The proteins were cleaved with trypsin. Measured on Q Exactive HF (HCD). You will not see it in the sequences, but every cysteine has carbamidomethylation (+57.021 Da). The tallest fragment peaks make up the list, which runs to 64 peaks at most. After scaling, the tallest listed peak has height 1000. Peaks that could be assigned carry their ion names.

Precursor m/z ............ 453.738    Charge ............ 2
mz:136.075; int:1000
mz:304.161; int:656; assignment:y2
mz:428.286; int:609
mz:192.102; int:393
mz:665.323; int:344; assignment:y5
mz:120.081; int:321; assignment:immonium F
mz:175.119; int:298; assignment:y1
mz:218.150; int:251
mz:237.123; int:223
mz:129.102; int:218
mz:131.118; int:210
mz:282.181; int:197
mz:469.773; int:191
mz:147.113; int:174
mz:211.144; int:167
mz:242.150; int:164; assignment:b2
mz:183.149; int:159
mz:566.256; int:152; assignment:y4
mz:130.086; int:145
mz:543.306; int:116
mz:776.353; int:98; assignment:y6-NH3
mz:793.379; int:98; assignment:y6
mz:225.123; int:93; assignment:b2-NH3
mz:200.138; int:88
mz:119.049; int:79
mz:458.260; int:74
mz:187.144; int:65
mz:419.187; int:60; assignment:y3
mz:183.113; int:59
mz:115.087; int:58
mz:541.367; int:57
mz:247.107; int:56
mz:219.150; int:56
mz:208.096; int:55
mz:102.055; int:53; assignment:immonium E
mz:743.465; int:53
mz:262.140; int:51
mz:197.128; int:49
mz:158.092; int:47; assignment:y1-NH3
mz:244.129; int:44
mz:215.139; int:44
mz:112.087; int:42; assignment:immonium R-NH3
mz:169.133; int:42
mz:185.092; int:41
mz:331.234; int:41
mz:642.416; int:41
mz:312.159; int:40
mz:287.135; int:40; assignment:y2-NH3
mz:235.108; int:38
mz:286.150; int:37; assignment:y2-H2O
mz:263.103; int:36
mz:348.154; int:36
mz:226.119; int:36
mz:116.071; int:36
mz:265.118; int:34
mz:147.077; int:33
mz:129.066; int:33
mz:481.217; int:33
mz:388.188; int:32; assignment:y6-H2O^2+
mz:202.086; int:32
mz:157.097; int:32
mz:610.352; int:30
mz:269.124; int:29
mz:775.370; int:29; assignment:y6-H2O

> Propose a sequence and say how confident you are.
IQVFDER
Estimated confidence: very high

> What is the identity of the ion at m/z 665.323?
The ion y5 accounts for m/z 665.323: the last 5 residues (VFDER), charge 1+.

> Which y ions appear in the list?
y1, y2, y3, y4, y5 and y6.

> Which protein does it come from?
C2 domain-containing protein (PTTT1_LOCUS14182, A0A8J9SZX3), residues 71 to 77.

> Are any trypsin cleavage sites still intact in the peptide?
The peptide contains none.